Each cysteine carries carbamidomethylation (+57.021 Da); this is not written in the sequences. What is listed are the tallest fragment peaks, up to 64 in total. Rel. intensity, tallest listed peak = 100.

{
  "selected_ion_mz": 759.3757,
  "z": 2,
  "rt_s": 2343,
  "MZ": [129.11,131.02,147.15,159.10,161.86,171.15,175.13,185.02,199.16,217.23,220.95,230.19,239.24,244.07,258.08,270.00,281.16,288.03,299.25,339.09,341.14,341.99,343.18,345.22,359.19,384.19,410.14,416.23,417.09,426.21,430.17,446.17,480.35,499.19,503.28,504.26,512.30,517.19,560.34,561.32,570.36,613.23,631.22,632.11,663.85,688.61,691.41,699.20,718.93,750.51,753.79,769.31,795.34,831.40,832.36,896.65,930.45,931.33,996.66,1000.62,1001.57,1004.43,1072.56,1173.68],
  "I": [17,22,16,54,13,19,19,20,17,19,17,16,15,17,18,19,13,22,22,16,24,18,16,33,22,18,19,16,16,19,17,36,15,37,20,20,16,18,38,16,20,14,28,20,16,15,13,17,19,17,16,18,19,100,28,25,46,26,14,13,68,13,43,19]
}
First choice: SAADTAAVAEAGGGLEK
Chance of being right: 99%
Elemental formula: C62H104N18O26
Monoisotopic mass: 1516.7369 Da
Mass error: -0.0 ppm
Share of listed intensity explained: 49%
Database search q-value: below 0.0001
Protein: Alpha/beta hydrolase fold protein (MSMEI_5075, I7GEY6)
Peak identities: 147.15 -> y1, 503.28 -> y5, 560.34 -> y6, 631.22 -> y7, 831.40 -> y9, 416.23 -> y9(2+), 930.45 -> y10, 1001.57 -> y11, 1072.56 -> y12, 1173.68 -> y13, 159.10 -> b2, 230.19 -> b3, 345.22 -> b4, 517.19 -> b6, 129.11 -> y1-H2O, 499.19 -> b6-H2O, 131.02 -> a2, 446.17 -> b5 or y4, 750.51 -> precursor-H2O(2+), 561.32 -> y6+i, 832.36 -> y9+i, 931.33 -> y10+i

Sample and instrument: The biological source of the sample is Mycolicibacterium smegmatis. The sample: material: whole cells; medium: Middlebrook 7H9; time: mid-exponential phase (OD600 0.8); genotype: nagA deletion mutant. The protein sample was treated with trypsin for digestion. Mass spectrometer used: Orbitrap Fusion. Fragment tolerance: 0.5 m/z.